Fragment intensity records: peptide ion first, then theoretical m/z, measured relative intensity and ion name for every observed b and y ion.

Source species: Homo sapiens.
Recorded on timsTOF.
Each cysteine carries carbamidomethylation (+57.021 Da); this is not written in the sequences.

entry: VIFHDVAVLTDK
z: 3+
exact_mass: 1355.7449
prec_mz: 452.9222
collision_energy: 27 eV
mz_values: [356.195, 363.187, 476.271, 575.340, 612.314, 629.346, 782.420, 860.472]
intensity_values: [999, 540, 444, 355, 755, 562, 200, 274]
label: ["b6²⁺", "y3", "y4", "y5", "b5", "y11²⁺", "b7", "y8"]

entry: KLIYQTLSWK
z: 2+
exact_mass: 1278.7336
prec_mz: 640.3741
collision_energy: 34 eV
mz_values: [242.186, 333.192, 355.270, 420.224, 518.334, 533.308, 634.356, 646.392, 747.440, 762.414, 860.524, 925.478, 947.556, 1038.562, 1151.646]
intensity_values: [999, 520, 705, 269, 655, 428, 621, 487, 604, 386, 453, 923, 932, 403, 646]
label: ["b2", "y2", "b3", "y3", "b4", "y4", "y5", "b5", "b6", "y6", "b7", "y7", "b8", "y8", "y9"]

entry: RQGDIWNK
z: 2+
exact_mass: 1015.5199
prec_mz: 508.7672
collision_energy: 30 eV
mz_values: [285.167, 342.188, 447.235, 457.215, 560.319, 570.299, 675.346, 732.367, 756.379, 860.426, 870.422]
intensity_values: [33, 250, 470, 785, 362, 999, 257, 101, 373, 119, 268]
label: ["b2", "b3", "y3", "b4", "y4", "b5", "y5", "y6", "b6", "y7", "b7"]

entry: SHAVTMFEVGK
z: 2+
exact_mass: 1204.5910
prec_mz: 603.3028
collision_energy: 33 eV
mz_values: [204.134, 225.098, 296.135, 303.203, 395.204, 432.245, 496.251, 579.314, 627.292, 710.354, 774.360, 811.402, 903.403, 910.470, 981.507, 1002.471]
intensity_values: [579, 625, 476, 514, 859, 765, 943, 467, 373, 654, 775, 840, 924, 551, 999, 625]
label: ["y2", "b2", "b3", "y3", "b4", "y4", "b5", "y5", "b6", "y6", "b7", "y7", "b8", "y8", "y9", "b9"]